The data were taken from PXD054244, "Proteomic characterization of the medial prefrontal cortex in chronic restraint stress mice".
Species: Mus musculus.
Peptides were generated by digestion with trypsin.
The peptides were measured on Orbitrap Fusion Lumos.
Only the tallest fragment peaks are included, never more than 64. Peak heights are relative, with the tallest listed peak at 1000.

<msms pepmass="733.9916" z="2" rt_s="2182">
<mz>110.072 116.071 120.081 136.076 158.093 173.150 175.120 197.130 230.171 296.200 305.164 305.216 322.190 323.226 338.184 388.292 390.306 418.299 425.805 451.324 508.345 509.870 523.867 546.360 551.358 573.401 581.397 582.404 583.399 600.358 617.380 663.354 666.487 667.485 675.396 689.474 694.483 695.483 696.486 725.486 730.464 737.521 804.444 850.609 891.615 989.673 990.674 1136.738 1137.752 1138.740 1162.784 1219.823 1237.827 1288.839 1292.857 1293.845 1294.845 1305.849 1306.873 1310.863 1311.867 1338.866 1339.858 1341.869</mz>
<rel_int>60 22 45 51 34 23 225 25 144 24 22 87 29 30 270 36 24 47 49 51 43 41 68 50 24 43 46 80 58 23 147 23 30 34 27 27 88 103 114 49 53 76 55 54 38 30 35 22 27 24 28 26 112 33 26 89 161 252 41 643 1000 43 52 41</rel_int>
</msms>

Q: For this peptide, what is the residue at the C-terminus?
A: Arginine (R)

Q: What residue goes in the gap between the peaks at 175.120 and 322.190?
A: The gap equals 147.070 and corresponds to phenylalanine (F), which has a residue mass of 147.068.

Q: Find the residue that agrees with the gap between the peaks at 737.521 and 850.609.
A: With a residue mass of 113.084, leucine or isoleucine (L/I) matches the gap of 113.088.

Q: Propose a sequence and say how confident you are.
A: [TMTpro]-K[TMTpro]IPVVFR (high, 99%)

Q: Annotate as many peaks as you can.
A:
120.081	immonium F
158.093	y1-NH3
175.120	y1
305.164	y2-NH3
305.216	whole tag
322.190	y2
523.867	b4++
573.401	b5++
600.358	y5-NH3
617.380	y5
725.486	precursor-NH3++
730.464	y6
737.521	b1
850.609	b2
1292.857	b6

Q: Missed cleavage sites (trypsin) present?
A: The chain stayed uncut after K1, which makes 1.

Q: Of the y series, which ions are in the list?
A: y1, y2, y5 and y6.

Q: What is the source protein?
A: S-formylglutathione hydrolase (Esd, Q9R0P3), residues 247 to 253.